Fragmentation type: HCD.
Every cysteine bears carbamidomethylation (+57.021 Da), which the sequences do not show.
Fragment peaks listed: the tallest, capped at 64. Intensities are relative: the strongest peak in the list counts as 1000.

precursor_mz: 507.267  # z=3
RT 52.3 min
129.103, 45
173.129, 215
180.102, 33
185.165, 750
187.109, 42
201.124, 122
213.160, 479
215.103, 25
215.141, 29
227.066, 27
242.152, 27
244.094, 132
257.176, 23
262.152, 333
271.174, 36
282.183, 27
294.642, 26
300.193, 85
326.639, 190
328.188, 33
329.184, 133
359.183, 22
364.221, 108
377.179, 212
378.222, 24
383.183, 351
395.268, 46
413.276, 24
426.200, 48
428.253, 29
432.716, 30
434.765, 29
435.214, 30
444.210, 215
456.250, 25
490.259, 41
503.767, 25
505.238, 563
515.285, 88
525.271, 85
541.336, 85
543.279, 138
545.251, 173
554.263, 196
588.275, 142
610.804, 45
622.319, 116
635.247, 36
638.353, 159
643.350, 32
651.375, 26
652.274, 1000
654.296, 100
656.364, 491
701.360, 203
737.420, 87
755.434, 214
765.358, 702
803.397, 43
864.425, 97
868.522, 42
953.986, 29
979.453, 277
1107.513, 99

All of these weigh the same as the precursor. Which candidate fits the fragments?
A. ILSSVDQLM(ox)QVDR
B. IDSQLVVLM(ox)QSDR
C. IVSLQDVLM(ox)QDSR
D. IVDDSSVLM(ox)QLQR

Candidate C: IVSLQDVLM(ox)QDSR. Counting the matched b and y ions gives 0 for A, 12 for B, 20 for C and 2 for D.

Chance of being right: 0.99
Annotated peaks: 173.129 = internal-SL-28, 185.165 = a2, 187.109 = internal-VS, 201.124 = internal-SL, 213.160 = b2, 215.103 = internal-DV, 242.152 = internal-LQ, 244.094 = internal-QD, 262.152 = y2, 282.183 = b3-18, 294.642 = y5-64^2, 300.193 = b3, 326.639 = y5^2, 328.188 = internal-DVL, 329.184 = internal-SLQ, 377.179 = y3, 383.183 = y6^2, 395.268 = b4-18, 413.276 = b4, 428.253 = internal-VSLQ, 432.716 = y7^2, 444.210 = internal-SLQD, 505.238 = y4, 541.336 = b5, 545.251 = y9-18^2, 554.263 = y9^2, 588.275 = y5-64, 610.804 = y10^2, 635.247 = y5-17, 638.353 = b6-18, 652.274 = y5, 656.364 = b6, 701.360 = y6-64, 737.420 = b7-18, 755.434 = b7, 765.358 = y6, 864.425 = y7, 868.522 = b8, 979.453 = y8, 1107.513 = y9